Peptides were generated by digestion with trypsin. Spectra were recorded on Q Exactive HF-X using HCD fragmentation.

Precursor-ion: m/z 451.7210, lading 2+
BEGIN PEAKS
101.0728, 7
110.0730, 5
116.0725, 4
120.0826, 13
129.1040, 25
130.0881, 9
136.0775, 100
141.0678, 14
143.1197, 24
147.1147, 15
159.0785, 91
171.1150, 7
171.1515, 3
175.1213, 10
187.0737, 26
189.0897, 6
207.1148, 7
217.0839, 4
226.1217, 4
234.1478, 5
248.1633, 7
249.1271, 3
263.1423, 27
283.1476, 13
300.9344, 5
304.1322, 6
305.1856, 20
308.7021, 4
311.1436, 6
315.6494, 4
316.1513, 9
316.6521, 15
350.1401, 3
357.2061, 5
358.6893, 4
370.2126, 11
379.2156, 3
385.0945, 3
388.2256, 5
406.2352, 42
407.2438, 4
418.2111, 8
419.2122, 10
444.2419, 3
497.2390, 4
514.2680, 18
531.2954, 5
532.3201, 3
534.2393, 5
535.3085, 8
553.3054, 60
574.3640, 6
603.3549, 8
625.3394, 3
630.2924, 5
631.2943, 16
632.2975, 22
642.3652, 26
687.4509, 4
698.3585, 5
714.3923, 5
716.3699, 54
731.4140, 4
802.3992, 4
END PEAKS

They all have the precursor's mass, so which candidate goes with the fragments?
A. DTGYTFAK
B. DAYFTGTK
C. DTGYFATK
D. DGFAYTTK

It's B: DAYFTGTK. Ion types: b and y; matched: 2 for A, 9 for B, 3 for C and 2 for D.

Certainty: firm
Fragment assignments:
Imm-F: 120.0826
y1-H2O: 129.1040
y1-NH3: 130.0881
Imm-Y: 136.0775
y1: 147.1147
a2: 159.0785
b2: 187.0737
y2: 248.1633
FT internal: 249.1271
YF-CO internal: 283.1476
y3: 305.1856
YF internal: 311.1436
b3: 350.1401
y6^2: 358.6893
y4-H2O: 388.2256
y4: 406.2352
y5: 553.3054
y6-H2O: 698.3585
y6: 716.3699